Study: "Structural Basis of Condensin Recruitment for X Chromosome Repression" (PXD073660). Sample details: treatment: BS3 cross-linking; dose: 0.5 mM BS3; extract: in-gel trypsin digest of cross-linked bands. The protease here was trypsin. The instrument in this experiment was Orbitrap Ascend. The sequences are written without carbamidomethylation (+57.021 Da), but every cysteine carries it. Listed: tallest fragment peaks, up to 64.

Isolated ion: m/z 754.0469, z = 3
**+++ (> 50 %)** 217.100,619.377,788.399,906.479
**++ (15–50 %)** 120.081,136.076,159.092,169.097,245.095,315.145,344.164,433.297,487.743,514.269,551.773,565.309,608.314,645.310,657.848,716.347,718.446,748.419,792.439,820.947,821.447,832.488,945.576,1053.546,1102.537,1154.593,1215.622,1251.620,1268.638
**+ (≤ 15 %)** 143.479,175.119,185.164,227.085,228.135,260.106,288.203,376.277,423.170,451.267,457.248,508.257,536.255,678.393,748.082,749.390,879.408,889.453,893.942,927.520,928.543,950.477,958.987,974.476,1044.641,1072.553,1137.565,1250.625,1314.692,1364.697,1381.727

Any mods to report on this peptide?
Yes, it bears an acetaldehyde adduct on the N-terminus and oxidation on M2.

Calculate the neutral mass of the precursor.
Subtract 1.00728 from the m/z and multiply the result by 3: 2259.119 Da.

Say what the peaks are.
175.12 y1; 288.20 y2; 451.27 y3; 565.31 y4; 678.39 y5; 792.44 y6; 906.48 y7; 1053.55 y8; 1154.59 y9; 1268.64 y10; 1381.73 y11; 958.99 y16++; 245.10 b2; 344.16 b3; 457.25 b4; 514.27 b5; 645.31 b6; 716.35 b7; 879.41 b8; 889.45 y7-NH3; 1137.57 y9-NH3; 1250.63 y10-H2O; 1251.62 y10-NH3; 1364.70 y11-NH3; 950.48 y16-NH3++; 227.09 b2-H2O; 974.48 b9-H2O; 217.10 a2; 228.14 internal LN; 260.11 internal GMA; 423.17 internal GMAY; 120.08 imm. F; 136.08 imm. Y

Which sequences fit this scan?
* (+26.02)-AM(+15.99)VIGMAYLNTFNNLNYLR 0.90

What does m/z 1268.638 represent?
m/z 1268.638 represents y10, namely the last 10 residues (NTFNNLNYLR), charge 1+.

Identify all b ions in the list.
b2, b3, b4, b5, b6, b7 and b8.